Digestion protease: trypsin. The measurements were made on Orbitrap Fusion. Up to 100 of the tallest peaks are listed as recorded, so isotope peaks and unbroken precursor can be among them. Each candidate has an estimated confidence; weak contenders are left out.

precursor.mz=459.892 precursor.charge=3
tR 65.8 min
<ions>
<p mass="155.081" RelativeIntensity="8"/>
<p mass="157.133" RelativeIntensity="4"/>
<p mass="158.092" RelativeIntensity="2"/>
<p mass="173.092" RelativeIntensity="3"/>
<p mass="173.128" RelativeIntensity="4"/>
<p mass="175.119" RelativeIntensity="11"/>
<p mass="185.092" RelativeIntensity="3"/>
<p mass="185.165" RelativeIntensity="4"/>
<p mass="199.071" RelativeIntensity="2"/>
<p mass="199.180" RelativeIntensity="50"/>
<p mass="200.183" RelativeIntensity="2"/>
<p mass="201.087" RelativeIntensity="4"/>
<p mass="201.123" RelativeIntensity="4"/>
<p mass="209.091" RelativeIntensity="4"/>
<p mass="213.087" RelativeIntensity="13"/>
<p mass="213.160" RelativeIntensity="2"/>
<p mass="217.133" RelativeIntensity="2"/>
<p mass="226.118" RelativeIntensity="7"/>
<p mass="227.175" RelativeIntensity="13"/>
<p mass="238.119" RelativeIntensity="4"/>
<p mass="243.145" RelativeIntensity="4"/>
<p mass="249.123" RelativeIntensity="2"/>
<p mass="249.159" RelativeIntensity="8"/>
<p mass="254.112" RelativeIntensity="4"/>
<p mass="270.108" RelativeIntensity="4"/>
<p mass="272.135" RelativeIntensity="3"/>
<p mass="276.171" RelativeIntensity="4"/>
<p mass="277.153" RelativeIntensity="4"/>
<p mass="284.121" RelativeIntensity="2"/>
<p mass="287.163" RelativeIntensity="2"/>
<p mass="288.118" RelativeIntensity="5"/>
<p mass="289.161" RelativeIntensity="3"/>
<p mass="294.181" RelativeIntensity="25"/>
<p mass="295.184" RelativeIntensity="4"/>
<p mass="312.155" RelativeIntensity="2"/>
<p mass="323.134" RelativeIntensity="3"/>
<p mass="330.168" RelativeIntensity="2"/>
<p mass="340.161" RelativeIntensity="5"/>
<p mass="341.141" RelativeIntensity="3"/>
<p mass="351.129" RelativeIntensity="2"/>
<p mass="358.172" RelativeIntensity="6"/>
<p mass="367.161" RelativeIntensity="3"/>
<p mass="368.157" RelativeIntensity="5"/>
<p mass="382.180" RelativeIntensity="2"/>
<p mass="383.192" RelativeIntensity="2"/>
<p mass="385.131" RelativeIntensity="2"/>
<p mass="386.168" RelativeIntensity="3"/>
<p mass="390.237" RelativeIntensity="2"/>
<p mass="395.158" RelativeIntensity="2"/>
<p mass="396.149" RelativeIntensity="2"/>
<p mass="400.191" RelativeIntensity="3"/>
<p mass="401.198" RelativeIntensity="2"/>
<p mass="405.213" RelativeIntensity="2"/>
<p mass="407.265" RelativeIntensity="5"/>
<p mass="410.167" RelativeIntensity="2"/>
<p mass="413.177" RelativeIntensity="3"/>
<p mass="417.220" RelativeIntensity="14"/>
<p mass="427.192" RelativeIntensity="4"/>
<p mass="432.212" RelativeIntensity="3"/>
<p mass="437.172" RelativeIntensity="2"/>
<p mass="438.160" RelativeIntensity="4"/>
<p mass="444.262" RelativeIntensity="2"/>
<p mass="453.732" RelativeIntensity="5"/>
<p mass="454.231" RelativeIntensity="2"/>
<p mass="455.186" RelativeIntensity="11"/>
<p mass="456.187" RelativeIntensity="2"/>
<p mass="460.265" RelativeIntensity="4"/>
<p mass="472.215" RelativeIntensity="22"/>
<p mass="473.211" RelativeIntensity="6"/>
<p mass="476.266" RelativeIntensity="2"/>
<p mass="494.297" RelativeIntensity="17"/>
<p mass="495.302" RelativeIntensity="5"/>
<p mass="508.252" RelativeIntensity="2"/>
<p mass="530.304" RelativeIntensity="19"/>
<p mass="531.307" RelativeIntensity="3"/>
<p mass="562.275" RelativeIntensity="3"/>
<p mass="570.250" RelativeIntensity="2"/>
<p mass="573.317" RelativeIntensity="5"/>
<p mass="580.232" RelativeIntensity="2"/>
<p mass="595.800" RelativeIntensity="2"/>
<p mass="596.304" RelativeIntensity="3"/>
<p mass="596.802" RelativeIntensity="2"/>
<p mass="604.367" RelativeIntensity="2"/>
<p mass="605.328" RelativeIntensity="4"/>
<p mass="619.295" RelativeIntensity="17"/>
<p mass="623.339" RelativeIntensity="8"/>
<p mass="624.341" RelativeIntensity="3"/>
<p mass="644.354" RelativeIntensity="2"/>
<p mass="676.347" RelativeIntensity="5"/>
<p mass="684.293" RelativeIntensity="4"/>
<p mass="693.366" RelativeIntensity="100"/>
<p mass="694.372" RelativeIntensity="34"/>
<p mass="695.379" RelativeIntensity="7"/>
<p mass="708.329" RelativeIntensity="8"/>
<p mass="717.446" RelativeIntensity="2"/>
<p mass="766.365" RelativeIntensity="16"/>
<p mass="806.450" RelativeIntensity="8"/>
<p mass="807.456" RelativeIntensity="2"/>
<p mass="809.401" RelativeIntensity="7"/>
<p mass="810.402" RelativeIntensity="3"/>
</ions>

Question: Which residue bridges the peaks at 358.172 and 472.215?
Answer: The gap equals 114.043 and corresponds to asparagine (N), which has a residue mass of 114.043.

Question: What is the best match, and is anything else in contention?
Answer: NKDNPDAESLFK
Chance of being right: 0.99

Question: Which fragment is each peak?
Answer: 294.181 (y2); 472.215 (b4); 494.297 (y4); 455.186 (b4-NH3); 623.339 (y5); 809.401 (y7); 226.118 (b2-NH3); 358.172 (b3); 340.161 (b3-H2O); 288.118 (int. AES); 495.302 (y4 isotope); 407.265 (y3); 453.732 (y8 2+); 243.145 (b2); 277.153 (y2-NH3); 295.184 (y2 isotope); 270.108 (int. AES-H2O); 276.171 (y2-H2O); 684.293 (b6); 605.328 (y5-H2O); 341.141 (b3-NH3); 624.341 (y5 isotope); 810.402 (y7 isotope); 312.155 (int. ESL-H2O); 456.187 (b4-NH3 isotope); 454.231 (y8 2+ isotope); 330.168 (int. ESL); 390.237 (y3-NH3)
Probable co-eluting peptide: LIYLQNR, charge 2, m/z 460.27; its peaks: 175.119 (y1); 227.175 (b2); 289.161 (y2); 417.220 (y3); 530.304 (y4); 693.366 (y5); 806.450 (y6)